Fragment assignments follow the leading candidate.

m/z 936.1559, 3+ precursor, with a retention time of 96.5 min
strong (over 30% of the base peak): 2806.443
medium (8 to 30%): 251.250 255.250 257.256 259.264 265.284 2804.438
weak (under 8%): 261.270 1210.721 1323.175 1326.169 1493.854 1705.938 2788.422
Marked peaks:
| m/z | ion |
|---|---|
| 1210.721 | b(6) |
| 1493.854 | b(8) |
| 1705.938 | b(10) |
| 2806.443 | p |
Candidate sequences:
* (tmtpro)-GSESLK(tmtpro)PWPDATTYSTGSASR (0.60)

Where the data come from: The origin of the sample is Cricetulus griseus. Experimental condition: run type: fraction series; strain: CHO-K1 GS; material: cells; extract: tryptic peptides, high pH reversed-phase fraction; fraction: fraction 3. The proteins were cleaved with trypsin. Instrument = timsTOF Pro.